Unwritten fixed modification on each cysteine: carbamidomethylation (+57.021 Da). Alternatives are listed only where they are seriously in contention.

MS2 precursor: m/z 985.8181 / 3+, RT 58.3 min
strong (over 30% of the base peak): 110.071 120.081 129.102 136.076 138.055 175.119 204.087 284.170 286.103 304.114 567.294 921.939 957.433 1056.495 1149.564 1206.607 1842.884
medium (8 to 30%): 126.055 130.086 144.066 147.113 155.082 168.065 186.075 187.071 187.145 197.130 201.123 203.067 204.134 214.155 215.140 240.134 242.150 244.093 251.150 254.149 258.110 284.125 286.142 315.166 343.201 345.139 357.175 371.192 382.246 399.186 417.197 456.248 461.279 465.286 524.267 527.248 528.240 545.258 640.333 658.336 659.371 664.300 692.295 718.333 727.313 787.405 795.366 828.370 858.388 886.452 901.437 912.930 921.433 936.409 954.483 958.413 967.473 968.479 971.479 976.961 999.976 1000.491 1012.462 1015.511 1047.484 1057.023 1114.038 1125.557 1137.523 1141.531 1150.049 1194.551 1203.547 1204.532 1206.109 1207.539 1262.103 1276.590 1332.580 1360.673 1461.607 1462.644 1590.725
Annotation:
| m/z | ion |
|---|---|
| 110.07 | imm H |
| 120.08 | imm F |
| 129.10 | y1-H2O |
| 130.09 | y1-NH3 |
| 147.11 | y1 |
| 155.08 | int(PG) |
| 187.07 | int(AD) |
| 187.15 | int(TL-CO) |
| 197.13 | int(VP) |
| 203.07 | b2 |
| 214.16 | int(LQ-CO) |
| 215.14 | int(TL) |
| 242.15 | int(LQ) |
| 254.15 | int(GVP) |
| 284.13 | int(PGE) |
| 284.17 | y2 |
| 286.10 | b3-H2O |
| 286.14 | int(DLG) |
| 304.11 | b3 |
| 357.18 | int(ADLG) |
| 382.25 | int(PGVK) |
| 399.19 | b4-H2O |
| 417.20 | b4 |
| 527.25 | b5-H2O |
| 528.24 | b5-NH3 |
| 545.26 | b5 |
| 567.29 | y5 |
| 640.33 | b6-H2O |
| 658.34 | b6 |
| 727.31 | y6 |
| 795.37 | y13^2+ |
| 828.37 | y7 |
| 912.93 | y16-H2O^2+ |
| 921.94 | y16^2+ |
| 971.48 | y17^2+ |
| 999.98 | y18^2+ |
| 1056.50 | y9 |
| 1114.04 | y20^2+ |
| 1149.56 | y21^2+ |
| 1203.55 | y10 |
| 1206.11 | y22^2+ |
| 1206.61 | y22^2+ M+1 |
| 1332.58 | y11 |
| 1461.61 | y12 |
| 1842.88 | y16 |
Best hit: SDTLQIADLGVPGVKEEFVETCPGEHK
ID confidence: 0.99
Modifications: only the fixed ones | Formula: C128H203N33O45S | Monoisotopic mass: 2954.4332 Da | Intensity explained: 55% | Backbone bonds with an ion: 19 of 26 | Source protein: Microtubule-associated protein (MAP2, A0A5F9CBQ4) | Organism: Oryctolagus cuniculus | Measured neutral mass: 2954.432 Da | Stretches of unproven order: S1-D2, D8-L9, P12-V14, V19-E20, P23-E25

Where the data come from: In terms of species, the sample is from Oryctolagus cuniculus. The sample: material: brain-derived extracellular vesicles. Protease: trypsin. For these measurements the instrument was Orbitrap Exploris 240.